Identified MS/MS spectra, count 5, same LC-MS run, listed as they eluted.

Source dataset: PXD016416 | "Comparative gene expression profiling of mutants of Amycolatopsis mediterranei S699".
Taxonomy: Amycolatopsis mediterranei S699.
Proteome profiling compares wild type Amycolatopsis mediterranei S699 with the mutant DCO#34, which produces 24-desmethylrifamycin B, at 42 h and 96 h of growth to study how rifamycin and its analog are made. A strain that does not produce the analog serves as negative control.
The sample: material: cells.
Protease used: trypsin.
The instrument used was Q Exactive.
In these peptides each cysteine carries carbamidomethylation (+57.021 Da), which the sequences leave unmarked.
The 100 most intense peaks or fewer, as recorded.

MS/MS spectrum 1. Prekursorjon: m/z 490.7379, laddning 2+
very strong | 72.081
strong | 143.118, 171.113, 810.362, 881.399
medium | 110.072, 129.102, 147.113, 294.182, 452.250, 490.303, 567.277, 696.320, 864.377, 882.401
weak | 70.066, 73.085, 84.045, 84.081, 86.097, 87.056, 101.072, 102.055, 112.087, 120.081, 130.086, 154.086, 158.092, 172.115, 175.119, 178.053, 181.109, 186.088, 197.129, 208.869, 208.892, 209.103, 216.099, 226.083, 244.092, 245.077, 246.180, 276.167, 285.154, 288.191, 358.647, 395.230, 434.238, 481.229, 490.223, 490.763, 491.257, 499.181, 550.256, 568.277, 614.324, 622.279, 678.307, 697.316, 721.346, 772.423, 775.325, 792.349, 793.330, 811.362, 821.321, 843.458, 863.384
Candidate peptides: {"VANEDGTFK": 0.99}
Error: +0.2 ppm
Bonds covered: 8 of 8
Marked peaks: [(72.081, "imm. V"), (73.085, "imm. V iso1"), (84.045, "imm. E-H2O"), (84.081, "imm. K-NH3"), (87.056, "imm. N"), (102.055, "imm. E"), (120.081, "imm. F"), (129.102, "y1-H2O"), (130.086, "y1-NH3"), (143.118, "a2"), (147.113, "y1"), (158.092, "AN-CO internal"), (171.113, "b2"), (172.115, "b2 iso1"), (186.088, "AN internal"), (216.099, "NE-CO internal"), (226.083, "NE-H2O internal"), (244.092, "NE internal"), (245.077, "ED internal"), (285.154, "b3"), (294.182, "y2"), (395.230, "y3"), (434.238, "y4-H2O"), (452.250, "y4"), (550.256, "y5-NH3"), (567.277, "y5"), (568.277, "y5 iso1"), (678.307, "y6-H2O"), (696.320, "y6"), (792.349, "y7-H2O"), (793.330, "y7-NH3"), (810.362, "y7"), (811.362, "y7 iso1"), (863.384, "y8-H2O"), (864.377, "y8-NH3"), (881.399, "y8"), (882.401, "y8 iso1")]

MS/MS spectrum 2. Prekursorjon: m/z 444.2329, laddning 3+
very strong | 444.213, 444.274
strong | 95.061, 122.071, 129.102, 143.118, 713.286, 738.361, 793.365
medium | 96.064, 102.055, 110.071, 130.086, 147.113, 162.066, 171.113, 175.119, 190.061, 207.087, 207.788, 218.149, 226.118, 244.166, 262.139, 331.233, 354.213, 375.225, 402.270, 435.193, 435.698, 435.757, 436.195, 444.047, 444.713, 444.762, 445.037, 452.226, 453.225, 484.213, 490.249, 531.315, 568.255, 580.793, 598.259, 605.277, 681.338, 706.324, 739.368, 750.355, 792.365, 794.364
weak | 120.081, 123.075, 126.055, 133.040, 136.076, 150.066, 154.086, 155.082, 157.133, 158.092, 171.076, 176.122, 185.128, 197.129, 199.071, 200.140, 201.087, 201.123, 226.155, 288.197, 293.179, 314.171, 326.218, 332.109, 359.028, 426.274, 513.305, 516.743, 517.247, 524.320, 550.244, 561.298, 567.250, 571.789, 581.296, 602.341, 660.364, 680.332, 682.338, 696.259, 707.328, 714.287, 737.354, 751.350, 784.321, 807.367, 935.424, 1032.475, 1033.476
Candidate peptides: {"AVKPGATTDDIDK": 0.99}
Error: -0.6 ppm
Bonds covered: 10 of 12
Marked peaks: [(129.102, "y1-H2O"), (130.086, "y1-NH3"), (143.118, "a2"), (147.113, "y1"), (171.113, "b2"), (262.139, "y2"), (375.225, "y3"), (490.249, "y4"), (516.743, "y10++"), (517.247, "y10++ iso1"), (524.320, "b6"), (571.789, "y11-H2O++"), (580.793, "y11++"), (581.296, "y11++ iso1"), (605.277, "y5"), (706.324, "y6"), (707.328, "y6 iso1"), (807.367, "y7"), (935.424, "y9"), (1032.475, "y10"), (1033.476, "y10 iso1")]

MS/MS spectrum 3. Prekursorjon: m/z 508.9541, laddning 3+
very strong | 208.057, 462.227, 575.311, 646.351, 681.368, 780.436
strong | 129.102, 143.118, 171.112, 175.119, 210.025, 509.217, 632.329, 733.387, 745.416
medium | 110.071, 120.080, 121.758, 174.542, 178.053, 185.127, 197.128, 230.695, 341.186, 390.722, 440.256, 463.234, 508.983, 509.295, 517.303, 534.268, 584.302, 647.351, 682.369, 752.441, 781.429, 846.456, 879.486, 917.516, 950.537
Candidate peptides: {"LRPDAQVVALGTER": 0.90}
Error: -1.0 ppm
Bonds covered: 6 of 13
Marked peaks: [(143.118, "VA-CO internal"), (171.112, "VA internal"), (175.119, "y1"), (185.127, "AL internal"), (341.186, "b6++"), (390.722, "b7++"), (440.256, "b8++"), (462.227, "y4"), (463.234, "y4 iso1"), (575.311, "y5"), (646.351, "y6"), (647.351, "y6 iso1"), (681.368, "b6"), (682.369, "b6 iso1"), (745.416, "y7"), (752.441, "a7"), (780.436, "b7"), (950.537, "b9")]

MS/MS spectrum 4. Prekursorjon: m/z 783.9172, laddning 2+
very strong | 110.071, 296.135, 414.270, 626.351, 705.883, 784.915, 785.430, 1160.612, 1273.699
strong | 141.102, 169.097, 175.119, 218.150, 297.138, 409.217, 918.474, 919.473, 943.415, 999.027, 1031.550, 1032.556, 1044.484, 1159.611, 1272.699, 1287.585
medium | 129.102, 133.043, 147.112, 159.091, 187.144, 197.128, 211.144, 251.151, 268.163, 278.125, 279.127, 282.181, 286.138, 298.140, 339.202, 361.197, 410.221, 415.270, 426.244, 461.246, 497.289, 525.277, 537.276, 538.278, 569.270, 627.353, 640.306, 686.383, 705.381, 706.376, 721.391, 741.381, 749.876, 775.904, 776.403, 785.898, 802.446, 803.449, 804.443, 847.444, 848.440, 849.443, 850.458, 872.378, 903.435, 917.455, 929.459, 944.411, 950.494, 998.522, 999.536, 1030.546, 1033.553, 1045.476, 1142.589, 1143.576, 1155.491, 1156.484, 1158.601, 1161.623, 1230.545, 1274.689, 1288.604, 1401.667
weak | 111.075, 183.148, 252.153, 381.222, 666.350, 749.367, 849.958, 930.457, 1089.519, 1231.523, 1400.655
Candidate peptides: {"SAHLQLDELVNTAR": 0.99}
Error: +2.3 ppm
Bonds covered: 7 of 13
Marked peaks: [(110.071, "imm. H"), (111.075, "imm. H iso1"), (175.119, "y1"), (278.125, "b3-H2O"), (296.135, "b3"), (297.138, "b3 iso1"), (298.140, "b3 iso2"), (381.222, "a4"), (409.217, "b4"), (461.246, "y4"), (537.276, "b5"), (802.446, "y7"), (917.455, "y8"), (1030.546, "y9"), (1158.601, "y10")]
Likely also present: APLGWDSTDPDPVAK, 2+, precursor 784.88. Ions: y1 147.112, b2 169.097, y2 218.150, b3 282.181, b4 339.202, y4 414.270, b5 525.277, y6 626.351, b6 640.306, y7 741.381, y9 929.459, b9 943.415, y10 1044.484, b11 1155.491, y12 1287.585, y13 1400.655

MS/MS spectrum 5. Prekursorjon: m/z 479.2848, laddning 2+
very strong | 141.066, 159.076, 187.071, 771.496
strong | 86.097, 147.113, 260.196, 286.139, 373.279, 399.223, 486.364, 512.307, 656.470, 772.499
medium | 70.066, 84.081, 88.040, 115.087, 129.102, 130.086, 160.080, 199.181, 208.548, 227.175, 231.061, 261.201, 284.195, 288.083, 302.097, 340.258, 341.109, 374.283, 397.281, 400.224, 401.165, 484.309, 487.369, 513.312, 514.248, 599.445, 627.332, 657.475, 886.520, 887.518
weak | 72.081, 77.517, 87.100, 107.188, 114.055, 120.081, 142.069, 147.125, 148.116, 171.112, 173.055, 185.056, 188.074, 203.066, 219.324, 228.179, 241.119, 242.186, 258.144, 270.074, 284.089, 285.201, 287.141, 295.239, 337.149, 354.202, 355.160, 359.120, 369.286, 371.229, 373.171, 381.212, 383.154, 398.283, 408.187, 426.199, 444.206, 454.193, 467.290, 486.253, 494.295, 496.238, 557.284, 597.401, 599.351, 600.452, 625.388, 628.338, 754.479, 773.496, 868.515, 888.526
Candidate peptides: {"ADDGLLLIK": 0.99}
Error: +0.8 ppm
Bonds covered: 8 of 8
Marked peaks: [(84.081, "imm. K-NH3"), (86.097, "imm. L/I"), (87.100, "imm. L/I iso1"), (88.040, "imm. D"), (129.102, "y1-H2O"), (130.086, "y1-NH3"), (147.113, "y1"), (148.116, "y1 iso1"), (159.076, "a2"), (160.080, "a2 iso1"), (171.112, "GL internal"), (173.055, "DG internal"), (187.071, "b2"), (188.074, "b2 iso1"), (199.181, "LL-CO internal"), (203.066, "DD-CO internal"), (227.175, "LL internal"), (228.179, "LL internal iso1"), (231.061, "DD internal"), (242.186, "y2-H2O"), (260.196, "y2"), (261.201, "y2 iso1"), (284.089, "b3-H2O"), (284.195, "GLL internal"), (285.201, "GLL internal iso1"), (286.139, "DGL internal"), (287.141, "DGL internal iso1"), (288.083, "DDG internal"), (302.097, "b3"), (340.258, "LLL internal"), (341.109, "b4-H2O"), (359.120, "b4"), (373.279, "y3"), (374.283, "y3 iso1"), (397.281, "GLLL internal"), (398.283, "GLLL internal iso1"), (399.223, "DGLL internal"), (400.224, "DGLL internal iso1"), (401.165, "DDGL internal"), (454.193, "b5-H2O"), (486.364, "y4"), (487.369, "y4 iso1"), (599.445, "y5"), (600.452, "y5 iso1"), (656.470, "y6"), (657.475, "y6 iso1"), (771.496, "y7"), (772.499, "y7 iso1"), (773.496, "y7 iso2"), (868.515, "y8-H2O"), (886.520, "y8"), (887.518, "y8 iso1"), (888.526, "y8 iso2")]